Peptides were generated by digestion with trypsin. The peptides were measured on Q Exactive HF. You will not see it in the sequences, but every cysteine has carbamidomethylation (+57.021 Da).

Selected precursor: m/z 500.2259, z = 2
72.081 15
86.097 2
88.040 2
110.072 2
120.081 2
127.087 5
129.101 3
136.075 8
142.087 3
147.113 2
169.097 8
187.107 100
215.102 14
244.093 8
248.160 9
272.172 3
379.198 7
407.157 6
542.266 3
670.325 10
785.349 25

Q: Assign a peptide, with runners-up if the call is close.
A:
1) DVDGAYMTK - 0.99

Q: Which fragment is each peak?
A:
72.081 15 Imm-V
86.097 2 unknown
88.040 2 a1+
110.072 2 unknown
120.081 2 unknown
127.087 5 unknown
129.101 3 y1-H2O+
136.075 8 Imm-Y
142.087 3 unknown
147.113 2 y1+
169.097 8 unknown
187.107 100 a2+
215.102 14 b2+
244.093 8 internal-DGA
248.160 9 y2+
272.172 3 unknown
379.198 7 y3+
407.157 6 internal-DGAY
542.266 3 y4+
670.325 10 y6+
785.349 25 y7+

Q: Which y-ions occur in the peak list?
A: y1, y2, y3, y4, y6 and y7.